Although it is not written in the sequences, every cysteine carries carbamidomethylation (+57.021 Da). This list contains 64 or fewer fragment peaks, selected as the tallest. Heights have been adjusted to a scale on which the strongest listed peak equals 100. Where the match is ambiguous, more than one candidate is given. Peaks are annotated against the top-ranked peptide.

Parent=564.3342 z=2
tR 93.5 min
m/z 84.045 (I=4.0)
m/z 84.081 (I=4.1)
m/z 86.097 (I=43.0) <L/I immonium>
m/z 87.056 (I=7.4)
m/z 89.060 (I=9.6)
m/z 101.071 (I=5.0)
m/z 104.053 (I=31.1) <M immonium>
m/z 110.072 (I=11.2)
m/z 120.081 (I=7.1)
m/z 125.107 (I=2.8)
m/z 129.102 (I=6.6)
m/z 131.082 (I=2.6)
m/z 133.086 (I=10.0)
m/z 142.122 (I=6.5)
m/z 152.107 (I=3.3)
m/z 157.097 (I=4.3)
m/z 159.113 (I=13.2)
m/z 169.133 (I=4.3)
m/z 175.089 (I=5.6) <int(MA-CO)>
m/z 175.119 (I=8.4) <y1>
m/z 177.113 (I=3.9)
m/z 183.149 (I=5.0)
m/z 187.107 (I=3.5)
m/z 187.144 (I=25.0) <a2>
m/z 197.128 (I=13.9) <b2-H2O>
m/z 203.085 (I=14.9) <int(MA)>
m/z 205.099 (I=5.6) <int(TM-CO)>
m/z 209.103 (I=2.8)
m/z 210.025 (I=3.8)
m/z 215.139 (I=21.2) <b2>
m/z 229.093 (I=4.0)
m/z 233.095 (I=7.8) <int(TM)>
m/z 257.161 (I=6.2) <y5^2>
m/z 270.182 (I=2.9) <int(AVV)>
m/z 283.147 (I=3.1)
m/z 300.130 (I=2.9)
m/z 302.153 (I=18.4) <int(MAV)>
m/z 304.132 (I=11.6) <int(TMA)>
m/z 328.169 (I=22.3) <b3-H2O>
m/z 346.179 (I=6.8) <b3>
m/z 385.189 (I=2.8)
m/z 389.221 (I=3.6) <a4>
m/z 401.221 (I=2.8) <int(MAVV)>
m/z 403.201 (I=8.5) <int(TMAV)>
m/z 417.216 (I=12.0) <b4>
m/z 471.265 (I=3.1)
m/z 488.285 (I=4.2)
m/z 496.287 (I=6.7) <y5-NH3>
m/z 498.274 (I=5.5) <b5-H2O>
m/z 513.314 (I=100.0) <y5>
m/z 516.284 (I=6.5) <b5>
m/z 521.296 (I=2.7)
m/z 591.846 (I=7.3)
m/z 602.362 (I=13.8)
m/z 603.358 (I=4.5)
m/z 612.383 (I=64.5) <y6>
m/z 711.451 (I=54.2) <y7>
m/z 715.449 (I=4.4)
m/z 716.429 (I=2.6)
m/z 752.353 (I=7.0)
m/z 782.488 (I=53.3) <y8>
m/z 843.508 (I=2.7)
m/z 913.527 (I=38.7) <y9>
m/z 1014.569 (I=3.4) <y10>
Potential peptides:
1. LTMAVVPLAGR (0.99)
Modifications: none
Calculated mass: 1126.6533 Da
Explained intensity: 76%
Bond coverage: 7 of 10
Source protein: Putative esterase PA1618 (PA1618, Q9I3A4)
Species: Pseudomonas aeruginosa
Order not fixed by the main ion series: P7-G10
Probably mixed in: NNAAHPIEQIGEKLR [z=3] - b2 229.093, b3 300.130, y5 602.362, y6 715.449, y7 843.508

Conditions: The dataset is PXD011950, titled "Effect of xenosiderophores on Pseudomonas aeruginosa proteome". The sample is from Pseudomonas aeruginosa PAO1. Experimental condition: strain: PAO1; material: cell lysate; medium: iron-starvation medium. The protein sample was treated with trypsin for digestion. Run on Q Exactive.